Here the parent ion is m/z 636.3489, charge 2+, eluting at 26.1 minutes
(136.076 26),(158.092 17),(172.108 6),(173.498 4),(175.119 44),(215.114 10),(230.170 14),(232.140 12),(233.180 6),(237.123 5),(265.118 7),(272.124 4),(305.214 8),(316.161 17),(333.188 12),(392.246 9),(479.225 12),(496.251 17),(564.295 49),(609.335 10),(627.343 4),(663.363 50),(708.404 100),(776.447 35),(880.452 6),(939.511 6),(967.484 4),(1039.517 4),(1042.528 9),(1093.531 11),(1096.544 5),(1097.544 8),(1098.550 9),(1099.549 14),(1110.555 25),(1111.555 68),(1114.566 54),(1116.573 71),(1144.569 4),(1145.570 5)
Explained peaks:
y1 +R	175.119
y2 +G	232.140
y3 +T	333.188
y4 +Y	496.251
y5 +I	609.335
y6 +V	708.404
y8 +GD	880.452
b1 +[TMTpro]-S	392.246
b3 +GD	564.295
b4 +V	663.363
b5 +I	776.447
b6 +Y	939.511
y1-17	158.092
y2-17	215.114
y3-17	316.161
y4-17	479.225
precursor-18^2	627.343
internal YT-28	237.123
internal YT	265.118
internal GDV	272.124
Imm-Y	136.076
intact tag	305.214
Proposed sequence: [TMTpro]-SGDVIYTGR, 0.99
Mods: a TMTpro tag on the N-terminus; Share of listed intensity explained: 59%; Cleavages seen: 7 of 8; Measured neutral mass: 1270.683 Da

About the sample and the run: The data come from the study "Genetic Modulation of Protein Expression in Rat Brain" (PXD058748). Sample: Rattus norvegicus. Experimental condition: material: whole brain. Enzymatic digestion was performed using trypsin. The mass spectrometer used was Orbitrap Fusion, with HCD as the fragmentation method.